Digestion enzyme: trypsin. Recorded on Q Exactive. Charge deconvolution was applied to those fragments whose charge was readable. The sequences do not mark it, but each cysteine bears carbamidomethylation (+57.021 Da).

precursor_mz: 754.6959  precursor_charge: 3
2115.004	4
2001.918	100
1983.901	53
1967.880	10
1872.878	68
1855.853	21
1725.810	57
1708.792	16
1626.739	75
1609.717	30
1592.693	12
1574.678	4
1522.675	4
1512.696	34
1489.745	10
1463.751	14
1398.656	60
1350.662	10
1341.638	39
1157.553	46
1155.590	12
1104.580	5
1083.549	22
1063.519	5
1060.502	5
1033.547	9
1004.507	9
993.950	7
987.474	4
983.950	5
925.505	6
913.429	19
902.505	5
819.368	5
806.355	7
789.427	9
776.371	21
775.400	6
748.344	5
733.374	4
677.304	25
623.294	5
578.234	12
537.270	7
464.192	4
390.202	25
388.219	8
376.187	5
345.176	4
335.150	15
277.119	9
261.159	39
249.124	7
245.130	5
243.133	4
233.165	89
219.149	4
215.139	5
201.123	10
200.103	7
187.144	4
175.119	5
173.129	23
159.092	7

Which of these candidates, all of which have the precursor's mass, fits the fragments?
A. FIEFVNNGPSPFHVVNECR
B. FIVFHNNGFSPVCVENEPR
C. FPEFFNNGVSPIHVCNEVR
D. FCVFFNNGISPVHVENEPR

A (FIEFVNNGPSPFHVVNECR).

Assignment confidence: secure
Marked peaks:
ion	m/z
y1	175.119
int IE-28	215.139
a2	233.165
int IE	243.133
int PF	245.130
int EF-28	249.124
b2	261.159
int EF	277.119
y2	335.150
int EFV	376.187
b3	390.202
y3	464.192
b4	537.270
y4	578.234
y5	677.304
y13-17(2+)	748.344
y6	776.371
y7	913.429
y8	1060.502
y9	1157.553
y11	1341.638
y12	1398.656
y13	1512.696
y14-17	1609.717
y14	1626.739
y15-17	1708.792
y15	1725.810
y16-17	1855.853
y16	1872.878
y17-18	1983.901
y17	2001.918
y18	2115.004